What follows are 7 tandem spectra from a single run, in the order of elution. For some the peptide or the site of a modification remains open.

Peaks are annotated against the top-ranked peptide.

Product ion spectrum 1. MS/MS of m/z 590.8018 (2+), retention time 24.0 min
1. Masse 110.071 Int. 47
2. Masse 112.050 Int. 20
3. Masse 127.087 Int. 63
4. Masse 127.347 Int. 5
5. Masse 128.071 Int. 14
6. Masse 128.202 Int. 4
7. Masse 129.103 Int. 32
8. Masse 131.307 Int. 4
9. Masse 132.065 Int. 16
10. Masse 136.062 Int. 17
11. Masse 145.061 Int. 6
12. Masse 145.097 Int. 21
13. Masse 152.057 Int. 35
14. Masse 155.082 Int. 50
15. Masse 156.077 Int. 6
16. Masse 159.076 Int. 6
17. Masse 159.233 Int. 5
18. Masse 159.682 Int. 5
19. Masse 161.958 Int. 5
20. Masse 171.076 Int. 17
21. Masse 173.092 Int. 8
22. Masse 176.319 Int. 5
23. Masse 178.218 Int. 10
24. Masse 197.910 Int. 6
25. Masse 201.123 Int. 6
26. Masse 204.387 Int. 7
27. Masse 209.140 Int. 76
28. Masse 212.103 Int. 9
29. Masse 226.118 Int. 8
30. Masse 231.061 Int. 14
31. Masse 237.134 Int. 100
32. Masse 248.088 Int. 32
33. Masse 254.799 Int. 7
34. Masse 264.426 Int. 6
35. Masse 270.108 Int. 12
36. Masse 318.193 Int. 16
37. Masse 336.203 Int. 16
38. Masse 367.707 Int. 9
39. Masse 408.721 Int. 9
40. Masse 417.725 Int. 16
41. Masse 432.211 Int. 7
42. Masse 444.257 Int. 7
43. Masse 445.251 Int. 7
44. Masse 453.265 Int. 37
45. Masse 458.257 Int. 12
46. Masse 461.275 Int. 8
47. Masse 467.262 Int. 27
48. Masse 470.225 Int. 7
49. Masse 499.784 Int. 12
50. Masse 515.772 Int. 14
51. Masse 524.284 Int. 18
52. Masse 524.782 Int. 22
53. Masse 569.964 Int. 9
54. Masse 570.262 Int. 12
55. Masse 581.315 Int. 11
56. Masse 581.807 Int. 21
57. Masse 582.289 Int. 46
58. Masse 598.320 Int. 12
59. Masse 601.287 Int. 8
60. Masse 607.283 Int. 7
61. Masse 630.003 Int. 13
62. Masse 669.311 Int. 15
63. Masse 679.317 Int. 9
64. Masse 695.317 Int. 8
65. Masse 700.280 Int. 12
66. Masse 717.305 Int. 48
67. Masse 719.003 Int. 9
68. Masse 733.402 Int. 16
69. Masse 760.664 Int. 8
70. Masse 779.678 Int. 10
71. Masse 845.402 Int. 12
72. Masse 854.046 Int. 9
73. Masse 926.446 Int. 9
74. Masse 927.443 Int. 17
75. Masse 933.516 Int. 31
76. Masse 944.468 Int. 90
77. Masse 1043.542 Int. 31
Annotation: [(248.088, "y(2) +ND"), (717.305, "y(7)"), (845.402, "y(8) +K"), (944.468, "y(9) +V"), (1043.542, "y(10) +V"), (237.134, "b(2) +HV"), (336.203, "b(3) +V"), (733.402, "b(7)"), (417.725, "b(8) 2+ +T"), (933.516, "b(9) +V"), (467.262, "b(9) 2+"), (524.284, "b(10) 2+ +N"), (231.061, "y(2)-NH3"), (700.280, "y(7)-NH3"), (927.443, "y(9)-NH3"), (318.193, "b(3)-H2O"), (408.721, "b(8)-H2O 2+"), (458.257, "b(9)-H2O 2+"), (515.772, "b(10)-NH3 2+"), (209.140, "a(2)"), (582.289, "precursor-NH3 2+"), (127.087, "internal PG-CO"), (155.082, "internal PG"), (201.123, "internal TV"), (270.108, "internal PGD"), (470.225, "internal PGDTV"), (110.071, "imm. H"), (524.782, "b(10) 2+ isotope")]
Candidates: {"HVVKPGDTVND": "99%"}
Formula: C50H81N15O18
Theoretical neutral mass: 1179.5884 Da
Backbone bonds with an ion: 8 of 10
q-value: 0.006
Precursor neutral mass: 1179.589 Da

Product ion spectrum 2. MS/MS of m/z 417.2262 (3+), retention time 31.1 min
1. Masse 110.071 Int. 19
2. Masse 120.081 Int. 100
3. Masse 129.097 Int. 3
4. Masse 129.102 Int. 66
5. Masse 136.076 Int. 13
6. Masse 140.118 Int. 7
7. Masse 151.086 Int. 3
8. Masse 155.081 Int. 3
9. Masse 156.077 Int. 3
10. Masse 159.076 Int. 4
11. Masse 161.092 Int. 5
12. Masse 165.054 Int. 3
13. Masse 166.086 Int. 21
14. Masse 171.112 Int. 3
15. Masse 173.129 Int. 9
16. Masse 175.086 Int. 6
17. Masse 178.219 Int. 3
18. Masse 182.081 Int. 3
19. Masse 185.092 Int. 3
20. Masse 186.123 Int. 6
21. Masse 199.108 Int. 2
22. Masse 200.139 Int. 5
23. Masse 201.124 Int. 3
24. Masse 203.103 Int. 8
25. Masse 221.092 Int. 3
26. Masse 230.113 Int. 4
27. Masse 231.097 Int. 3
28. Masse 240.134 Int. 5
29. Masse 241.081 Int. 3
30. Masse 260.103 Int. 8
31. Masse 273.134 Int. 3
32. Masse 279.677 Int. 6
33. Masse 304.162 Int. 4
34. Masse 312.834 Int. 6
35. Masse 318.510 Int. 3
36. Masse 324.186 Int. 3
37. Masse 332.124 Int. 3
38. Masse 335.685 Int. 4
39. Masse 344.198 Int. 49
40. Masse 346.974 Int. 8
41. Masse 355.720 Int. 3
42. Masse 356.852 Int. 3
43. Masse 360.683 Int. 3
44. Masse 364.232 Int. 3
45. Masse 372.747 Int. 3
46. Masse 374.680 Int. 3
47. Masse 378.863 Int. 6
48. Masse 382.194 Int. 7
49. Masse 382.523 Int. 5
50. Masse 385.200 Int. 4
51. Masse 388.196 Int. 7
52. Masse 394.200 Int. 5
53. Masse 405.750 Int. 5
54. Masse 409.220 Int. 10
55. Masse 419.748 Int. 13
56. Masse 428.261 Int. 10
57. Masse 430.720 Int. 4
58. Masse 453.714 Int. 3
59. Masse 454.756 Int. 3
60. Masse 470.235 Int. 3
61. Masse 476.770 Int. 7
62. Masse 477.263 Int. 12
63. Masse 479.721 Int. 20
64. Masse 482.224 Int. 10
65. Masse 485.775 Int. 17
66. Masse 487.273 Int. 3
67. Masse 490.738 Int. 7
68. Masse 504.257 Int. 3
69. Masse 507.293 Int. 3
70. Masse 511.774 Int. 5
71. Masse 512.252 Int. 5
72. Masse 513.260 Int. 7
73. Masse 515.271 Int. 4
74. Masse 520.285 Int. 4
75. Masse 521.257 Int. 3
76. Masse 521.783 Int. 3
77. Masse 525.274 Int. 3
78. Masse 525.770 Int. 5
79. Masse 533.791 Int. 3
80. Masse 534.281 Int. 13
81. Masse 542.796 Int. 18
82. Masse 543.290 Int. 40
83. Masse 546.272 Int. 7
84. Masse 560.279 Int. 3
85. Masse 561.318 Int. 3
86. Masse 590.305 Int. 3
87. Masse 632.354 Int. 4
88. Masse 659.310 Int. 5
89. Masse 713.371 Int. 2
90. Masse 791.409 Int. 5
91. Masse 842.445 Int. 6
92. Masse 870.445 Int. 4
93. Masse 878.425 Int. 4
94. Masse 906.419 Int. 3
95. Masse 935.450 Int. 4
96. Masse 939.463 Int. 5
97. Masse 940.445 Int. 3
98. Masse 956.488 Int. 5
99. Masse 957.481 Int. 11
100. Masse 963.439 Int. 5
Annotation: none made
Candidates: no reliable match
Precursor neutral mass: 1248.657 Da

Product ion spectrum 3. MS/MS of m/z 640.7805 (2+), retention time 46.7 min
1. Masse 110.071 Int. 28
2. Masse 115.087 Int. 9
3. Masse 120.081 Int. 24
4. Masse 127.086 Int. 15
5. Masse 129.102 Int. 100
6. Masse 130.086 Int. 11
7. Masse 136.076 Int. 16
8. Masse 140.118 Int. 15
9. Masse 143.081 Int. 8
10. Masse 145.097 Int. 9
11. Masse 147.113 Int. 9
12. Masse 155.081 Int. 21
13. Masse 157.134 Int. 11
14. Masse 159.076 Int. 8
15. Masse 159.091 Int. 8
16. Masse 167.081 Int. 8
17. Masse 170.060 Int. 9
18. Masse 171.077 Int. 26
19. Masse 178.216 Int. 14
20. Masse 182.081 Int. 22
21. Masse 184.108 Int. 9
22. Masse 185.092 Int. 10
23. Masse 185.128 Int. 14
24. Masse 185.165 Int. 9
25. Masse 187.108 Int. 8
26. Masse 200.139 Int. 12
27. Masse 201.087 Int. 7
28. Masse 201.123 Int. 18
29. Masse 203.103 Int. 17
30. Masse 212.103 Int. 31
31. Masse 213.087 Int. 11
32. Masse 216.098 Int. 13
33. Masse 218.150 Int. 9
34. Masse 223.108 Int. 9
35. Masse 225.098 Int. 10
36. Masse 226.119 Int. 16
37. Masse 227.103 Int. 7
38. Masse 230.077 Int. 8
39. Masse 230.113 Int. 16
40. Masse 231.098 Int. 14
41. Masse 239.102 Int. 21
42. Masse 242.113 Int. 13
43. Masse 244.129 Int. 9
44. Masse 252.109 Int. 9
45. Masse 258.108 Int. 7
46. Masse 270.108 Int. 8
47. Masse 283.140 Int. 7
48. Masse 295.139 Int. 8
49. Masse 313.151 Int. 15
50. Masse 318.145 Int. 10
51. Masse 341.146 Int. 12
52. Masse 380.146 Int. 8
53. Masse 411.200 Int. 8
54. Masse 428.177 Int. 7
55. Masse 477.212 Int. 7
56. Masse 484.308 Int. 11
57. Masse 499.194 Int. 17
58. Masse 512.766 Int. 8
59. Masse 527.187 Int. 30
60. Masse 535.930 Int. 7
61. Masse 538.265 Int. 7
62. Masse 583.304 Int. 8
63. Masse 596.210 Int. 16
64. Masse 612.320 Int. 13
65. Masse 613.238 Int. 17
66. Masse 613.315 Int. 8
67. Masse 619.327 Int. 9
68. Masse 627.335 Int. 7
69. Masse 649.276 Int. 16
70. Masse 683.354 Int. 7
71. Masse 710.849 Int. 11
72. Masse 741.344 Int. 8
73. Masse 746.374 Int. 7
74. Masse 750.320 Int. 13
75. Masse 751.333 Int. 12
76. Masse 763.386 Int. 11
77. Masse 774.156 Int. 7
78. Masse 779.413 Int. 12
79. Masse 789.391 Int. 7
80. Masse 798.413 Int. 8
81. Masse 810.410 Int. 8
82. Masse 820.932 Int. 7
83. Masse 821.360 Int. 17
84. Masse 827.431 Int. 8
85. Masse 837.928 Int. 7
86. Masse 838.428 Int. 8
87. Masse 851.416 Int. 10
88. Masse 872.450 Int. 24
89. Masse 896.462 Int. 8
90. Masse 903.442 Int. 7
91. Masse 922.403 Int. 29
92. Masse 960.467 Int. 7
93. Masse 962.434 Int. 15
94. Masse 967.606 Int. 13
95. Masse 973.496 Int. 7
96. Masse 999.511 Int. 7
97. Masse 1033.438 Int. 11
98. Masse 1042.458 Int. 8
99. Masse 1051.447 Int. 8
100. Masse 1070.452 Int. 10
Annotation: [(182.081, "y(1) +Y"), (239.102, "y(2) +G"), (649.276, "y(5) +HWS"), (750.320, "y(6) +T"), (821.360, "y(7) +A"), (922.403, "y(8) +T"), (1051.447, "y(9) +E"), (230.113, "b(3) +AGT"), (1042.458, "b(10)"), (1033.438, "y(9)-H2O"), (212.103, "b(3)-H2O"), (341.146, "b(4)-H2O"), (751.333, "b(8)-H2O"), (411.200, "internal TATH"), (110.071, "imm. H"), (136.076, "imm. Y"), (159.091, "imm. W")]
Candidates: {"AGTETATHWSGY": "99%"}
Formula: C56H77N15O20
Theoretical neutral mass: 1279.5469 Da
Backbone bonds with an ion: 7 of 11
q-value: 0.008
Precursor neutral mass: 1279.546 Da

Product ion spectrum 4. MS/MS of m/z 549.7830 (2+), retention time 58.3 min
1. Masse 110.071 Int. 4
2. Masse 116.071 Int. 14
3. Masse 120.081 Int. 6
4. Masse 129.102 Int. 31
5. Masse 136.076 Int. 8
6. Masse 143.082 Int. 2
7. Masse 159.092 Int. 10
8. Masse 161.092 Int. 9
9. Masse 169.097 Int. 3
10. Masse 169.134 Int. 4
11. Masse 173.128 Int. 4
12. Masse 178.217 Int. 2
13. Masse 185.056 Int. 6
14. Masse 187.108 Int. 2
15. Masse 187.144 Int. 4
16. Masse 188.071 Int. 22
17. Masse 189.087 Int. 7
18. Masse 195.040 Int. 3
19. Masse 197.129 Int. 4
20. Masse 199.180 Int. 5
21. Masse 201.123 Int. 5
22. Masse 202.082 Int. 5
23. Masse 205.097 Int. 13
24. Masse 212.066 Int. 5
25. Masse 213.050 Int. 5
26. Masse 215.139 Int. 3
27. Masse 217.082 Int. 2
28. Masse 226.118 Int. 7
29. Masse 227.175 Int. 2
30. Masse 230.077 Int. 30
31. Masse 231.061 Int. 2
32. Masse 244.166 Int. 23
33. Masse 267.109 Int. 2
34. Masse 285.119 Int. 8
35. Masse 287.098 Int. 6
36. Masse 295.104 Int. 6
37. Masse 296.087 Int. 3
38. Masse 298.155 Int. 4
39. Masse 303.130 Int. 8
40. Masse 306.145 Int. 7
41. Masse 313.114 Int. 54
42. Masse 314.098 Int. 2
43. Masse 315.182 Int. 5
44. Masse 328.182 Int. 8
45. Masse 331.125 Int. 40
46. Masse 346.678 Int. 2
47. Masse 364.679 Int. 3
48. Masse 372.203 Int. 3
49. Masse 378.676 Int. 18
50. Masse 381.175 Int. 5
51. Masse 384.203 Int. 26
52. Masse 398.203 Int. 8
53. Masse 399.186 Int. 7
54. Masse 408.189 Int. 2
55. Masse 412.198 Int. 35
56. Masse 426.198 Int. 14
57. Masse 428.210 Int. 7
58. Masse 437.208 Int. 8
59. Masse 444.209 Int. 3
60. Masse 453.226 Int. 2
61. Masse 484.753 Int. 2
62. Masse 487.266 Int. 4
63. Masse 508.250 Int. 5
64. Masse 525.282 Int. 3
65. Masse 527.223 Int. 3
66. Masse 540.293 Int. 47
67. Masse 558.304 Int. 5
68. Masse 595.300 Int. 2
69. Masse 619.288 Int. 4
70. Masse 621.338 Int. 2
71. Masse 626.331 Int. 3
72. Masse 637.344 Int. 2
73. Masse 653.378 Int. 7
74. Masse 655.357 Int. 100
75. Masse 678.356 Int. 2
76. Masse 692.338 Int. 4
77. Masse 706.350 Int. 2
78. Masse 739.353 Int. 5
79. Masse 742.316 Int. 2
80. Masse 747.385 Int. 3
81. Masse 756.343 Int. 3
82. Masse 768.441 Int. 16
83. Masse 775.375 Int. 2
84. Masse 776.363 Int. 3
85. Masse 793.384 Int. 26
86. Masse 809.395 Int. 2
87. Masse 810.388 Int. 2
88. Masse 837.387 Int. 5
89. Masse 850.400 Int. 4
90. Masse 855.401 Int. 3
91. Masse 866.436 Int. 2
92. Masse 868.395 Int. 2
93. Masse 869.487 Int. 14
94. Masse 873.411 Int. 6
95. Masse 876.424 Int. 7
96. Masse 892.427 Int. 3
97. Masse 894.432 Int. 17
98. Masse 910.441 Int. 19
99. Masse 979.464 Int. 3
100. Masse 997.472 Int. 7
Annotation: [(116.071, "y(1) +P"), (244.166, "y(2) +K"), (487.266, "y(4) +GW"), (558.304, "y(5) +A"), (655.357, "y(6) +P"), (328.182, "y(6) 2+"), (768.441, "y(7) +L"), (869.487, "y(8) +T"), (230.077, "b(2) +DN"), (331.125, "b(3) +T"), (444.209, "b(4) +L"), (855.401, "b(8)"), (212.066, "b(2)-H2O"), (213.050, "b(2)-NH3"), (313.114, "b(3)-H2O"), (314.098, "b(3)-NH3"), (426.198, "b(4)-H2O"), (837.387, "b(8)-H2O"), (202.082, "a(2)"), (303.130, "a(3)"), (169.097, "internal PA"), (187.144, "internal TL-CO"), (197.129, "internal TL-H2O"), (215.139, "internal TL"), (226.118, "internal PAG"), (315.182, "internal WK"), (372.203, "internal GWK"), (412.198, "internal PAGW"), (540.293, "internal PAGWK"), (159.092, "imm. W")]
Candidates: {"DNTLPAGWKP": "99%"}
Formula: C50H75N13O15
Theoretical neutral mass: 1097.5506 Da
Backbone bonds with an ion: 7 of 9
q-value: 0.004
Precursor neutral mass: 1097.551 Da

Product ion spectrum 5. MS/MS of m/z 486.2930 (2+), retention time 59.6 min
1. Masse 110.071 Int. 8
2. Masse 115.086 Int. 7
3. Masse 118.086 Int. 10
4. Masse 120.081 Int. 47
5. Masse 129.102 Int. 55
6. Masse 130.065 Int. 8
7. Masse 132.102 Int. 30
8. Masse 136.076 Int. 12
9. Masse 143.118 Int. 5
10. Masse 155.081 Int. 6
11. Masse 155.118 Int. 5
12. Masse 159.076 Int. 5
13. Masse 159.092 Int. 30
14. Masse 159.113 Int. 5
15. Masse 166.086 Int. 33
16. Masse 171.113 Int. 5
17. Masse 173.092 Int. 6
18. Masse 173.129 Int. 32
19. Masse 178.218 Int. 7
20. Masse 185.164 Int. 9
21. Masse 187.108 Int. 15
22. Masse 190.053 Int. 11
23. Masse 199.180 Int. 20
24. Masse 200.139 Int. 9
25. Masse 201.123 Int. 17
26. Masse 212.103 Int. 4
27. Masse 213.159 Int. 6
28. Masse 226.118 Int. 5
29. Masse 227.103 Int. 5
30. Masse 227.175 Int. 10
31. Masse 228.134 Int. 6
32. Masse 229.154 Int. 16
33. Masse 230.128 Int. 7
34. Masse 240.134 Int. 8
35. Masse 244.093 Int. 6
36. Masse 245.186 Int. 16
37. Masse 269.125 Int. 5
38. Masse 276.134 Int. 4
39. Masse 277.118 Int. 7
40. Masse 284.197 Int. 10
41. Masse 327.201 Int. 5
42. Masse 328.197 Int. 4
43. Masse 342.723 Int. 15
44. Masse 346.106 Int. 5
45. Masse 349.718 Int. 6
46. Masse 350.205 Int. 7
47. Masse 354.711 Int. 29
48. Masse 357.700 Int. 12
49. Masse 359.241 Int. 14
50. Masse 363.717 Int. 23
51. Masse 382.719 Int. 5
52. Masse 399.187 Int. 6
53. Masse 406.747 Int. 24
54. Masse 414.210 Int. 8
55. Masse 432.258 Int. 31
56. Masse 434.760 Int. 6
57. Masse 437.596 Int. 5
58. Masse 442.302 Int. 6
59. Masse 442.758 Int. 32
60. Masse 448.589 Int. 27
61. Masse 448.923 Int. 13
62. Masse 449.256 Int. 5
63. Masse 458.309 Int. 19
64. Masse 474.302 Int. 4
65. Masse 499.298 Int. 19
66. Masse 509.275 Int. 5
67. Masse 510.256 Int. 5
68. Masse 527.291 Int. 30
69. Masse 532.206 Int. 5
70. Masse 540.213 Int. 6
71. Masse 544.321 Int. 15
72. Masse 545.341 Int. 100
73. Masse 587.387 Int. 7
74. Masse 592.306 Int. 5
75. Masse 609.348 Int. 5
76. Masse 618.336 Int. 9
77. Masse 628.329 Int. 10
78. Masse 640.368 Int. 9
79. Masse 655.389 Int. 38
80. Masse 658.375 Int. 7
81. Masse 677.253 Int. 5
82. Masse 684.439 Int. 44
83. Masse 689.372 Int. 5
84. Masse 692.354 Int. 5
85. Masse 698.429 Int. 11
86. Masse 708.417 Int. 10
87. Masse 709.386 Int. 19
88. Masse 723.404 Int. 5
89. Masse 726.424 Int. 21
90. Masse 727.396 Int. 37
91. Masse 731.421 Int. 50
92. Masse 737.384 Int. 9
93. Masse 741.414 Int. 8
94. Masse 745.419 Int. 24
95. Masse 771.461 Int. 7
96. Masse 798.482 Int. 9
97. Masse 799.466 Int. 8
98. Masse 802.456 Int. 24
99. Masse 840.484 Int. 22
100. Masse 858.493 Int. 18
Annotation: [(132.102, "y(1) +L"), (245.186, "y(2) +L"), (858.493, "y(8)"), (227.175, "b(2) +LL"), (284.197, "b(3) +G"), (640.368, "b(6) +DQI"), (727.396, "b(7) +S"), (840.484, "b(8) +L"), (509.275, "b(5)-H2O"), (510.256, "b(5)-NH3"), (709.386, "b(7)-H2O"), (199.180, "a(2)")]
Candidates: {"LLGDQISLL": "85%", "LAVGDAISLL": "15%"}
Formula: C44H78N10O14
Theoretical neutral mass: 970.5699 Da
Backbone bonds with an ion: 6 of 8
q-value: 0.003
Precursor neutral mass: 970.571 Da

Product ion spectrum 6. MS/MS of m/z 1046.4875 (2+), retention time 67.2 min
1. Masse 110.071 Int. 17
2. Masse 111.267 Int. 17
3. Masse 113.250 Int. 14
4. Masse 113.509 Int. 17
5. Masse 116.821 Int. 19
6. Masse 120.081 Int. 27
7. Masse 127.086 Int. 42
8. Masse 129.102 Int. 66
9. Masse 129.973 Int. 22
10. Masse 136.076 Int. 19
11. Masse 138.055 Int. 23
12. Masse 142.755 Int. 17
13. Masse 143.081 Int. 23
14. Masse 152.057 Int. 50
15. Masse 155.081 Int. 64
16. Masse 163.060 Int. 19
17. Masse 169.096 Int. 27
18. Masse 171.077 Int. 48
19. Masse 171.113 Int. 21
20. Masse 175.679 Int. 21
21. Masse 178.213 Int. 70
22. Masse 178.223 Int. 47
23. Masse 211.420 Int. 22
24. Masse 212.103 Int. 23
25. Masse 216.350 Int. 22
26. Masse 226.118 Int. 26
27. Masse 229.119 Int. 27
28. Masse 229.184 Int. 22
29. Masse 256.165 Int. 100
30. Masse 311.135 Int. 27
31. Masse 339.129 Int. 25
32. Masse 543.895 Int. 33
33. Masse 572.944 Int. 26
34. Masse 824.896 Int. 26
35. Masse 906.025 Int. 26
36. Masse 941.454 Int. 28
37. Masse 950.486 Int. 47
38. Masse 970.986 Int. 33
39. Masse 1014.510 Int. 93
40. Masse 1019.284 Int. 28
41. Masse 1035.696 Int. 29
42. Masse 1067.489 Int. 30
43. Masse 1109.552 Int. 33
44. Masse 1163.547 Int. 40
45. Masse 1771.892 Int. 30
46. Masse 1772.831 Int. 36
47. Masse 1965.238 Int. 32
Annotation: none made
Candidates: unidentified
Precursor neutral mass: 2090.960 Da

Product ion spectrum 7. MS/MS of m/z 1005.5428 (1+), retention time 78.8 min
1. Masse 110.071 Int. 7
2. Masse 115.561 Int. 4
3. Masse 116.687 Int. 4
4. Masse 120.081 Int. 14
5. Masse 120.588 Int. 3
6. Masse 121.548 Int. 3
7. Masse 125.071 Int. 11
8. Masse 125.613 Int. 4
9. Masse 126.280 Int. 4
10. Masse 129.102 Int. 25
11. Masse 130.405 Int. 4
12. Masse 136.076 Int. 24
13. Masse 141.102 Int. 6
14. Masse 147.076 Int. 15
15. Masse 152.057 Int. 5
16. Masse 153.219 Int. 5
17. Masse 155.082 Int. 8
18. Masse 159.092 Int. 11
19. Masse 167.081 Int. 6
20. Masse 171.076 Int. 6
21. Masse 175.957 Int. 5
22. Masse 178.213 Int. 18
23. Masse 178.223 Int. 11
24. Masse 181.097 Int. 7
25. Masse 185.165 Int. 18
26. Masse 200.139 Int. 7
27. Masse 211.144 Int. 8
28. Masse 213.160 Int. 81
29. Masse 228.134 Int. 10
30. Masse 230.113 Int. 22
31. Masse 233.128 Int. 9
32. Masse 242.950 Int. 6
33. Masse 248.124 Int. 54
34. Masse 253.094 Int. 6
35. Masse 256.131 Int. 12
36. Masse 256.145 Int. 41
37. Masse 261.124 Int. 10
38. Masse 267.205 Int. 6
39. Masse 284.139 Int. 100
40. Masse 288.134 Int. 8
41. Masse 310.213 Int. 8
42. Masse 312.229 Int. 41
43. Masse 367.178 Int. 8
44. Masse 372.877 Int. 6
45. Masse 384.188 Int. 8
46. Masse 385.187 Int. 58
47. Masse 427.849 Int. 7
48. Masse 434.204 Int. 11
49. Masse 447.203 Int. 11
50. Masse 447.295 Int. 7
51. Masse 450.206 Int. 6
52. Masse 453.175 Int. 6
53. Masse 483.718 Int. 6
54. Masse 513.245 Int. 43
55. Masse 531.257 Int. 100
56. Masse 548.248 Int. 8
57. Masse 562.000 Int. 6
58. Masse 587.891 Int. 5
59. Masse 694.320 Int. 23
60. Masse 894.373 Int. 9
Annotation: [(147.076, "y(1) +Q"), (248.124, "y(2) +T"), (434.204, "y(3) +W"), (531.257, "y(4) +P"), (694.320, "y(5) +Y"), (213.160, "b(2) +LV"), (312.229, "b(3) +V"), (230.113, "y(2)-H2O"), (513.245, "y(4)-H2O"), (185.165, "a(2)"), (233.128, "internal YP-CO"), (256.145, "internal PW-CO"), (261.124, "internal YP"), (284.139, "internal PW"), (288.134, "internal WT"), (367.178, "internal PWT-H2O"), (385.187, "internal PWT"), (447.203, "internal YPW"), (548.248, "internal YPWT"), (136.076, "imm. Y"), (159.092, "imm. W")]
Candidates: {"LVVYPWTQ": "95%"}
Formula: C50H72N10O12
Theoretical neutral mass: 1004.5331 Da
Backbone bonds with an ion: 6 of 7
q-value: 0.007
Precursor neutral mass: 1004.536 Da

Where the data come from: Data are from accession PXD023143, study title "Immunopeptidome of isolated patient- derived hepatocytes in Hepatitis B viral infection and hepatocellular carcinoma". Species: Homo sapiens. Conditions of this sample: extract: HLA-I bound peptides (immunoprecipitation). A protease was not used on the sample before the peptides were measured. MS/MS on Orbitrap Fusion Lumos, fragmentation by HCD.